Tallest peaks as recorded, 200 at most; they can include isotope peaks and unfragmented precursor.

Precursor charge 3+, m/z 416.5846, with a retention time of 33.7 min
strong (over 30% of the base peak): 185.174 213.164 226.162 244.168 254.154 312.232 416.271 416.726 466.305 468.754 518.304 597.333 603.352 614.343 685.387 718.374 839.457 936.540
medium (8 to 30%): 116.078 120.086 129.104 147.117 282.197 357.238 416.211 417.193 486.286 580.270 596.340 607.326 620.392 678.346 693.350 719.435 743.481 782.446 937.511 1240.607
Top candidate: VLVPGPAQEIPK
Reliability: moderate, 70%
Alternatives: VIVPGPAQEIPK - very low, 25%
Leucine and isoleucine cannot be told apart here.
Fragment assignments for the leading candidate:
| m/z | ion |
|---|---|
| 129.104 | y1-H2O |
| 147.117 | y1 |
| 213.164 | b2 |
| 244.168 | y2 |
| 254.154 | int. VPG |
| 312.232 | b3 |
| 357.238 | y3 |
| 466.305 | b5 |
| 468.754 | y9++ |
| 486.286 | y4 |
| 518.304 | y10++ |
| 580.270 | int. PGPAQE |
| 596.340 | y5-H2O |
| 597.333 | y5-NH3 |
| 614.343 | y5 |
| 685.387 | y6 |
| 782.446 | y7 |
| 839.457 | y8 |
| 936.540 | y9 |

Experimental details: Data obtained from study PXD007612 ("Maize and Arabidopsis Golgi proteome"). Species in the dataset: Arabidopsis thaliana and Zea mays. Protein cleavage by trypsin. Spectra were acquired on TripleTOF 5600.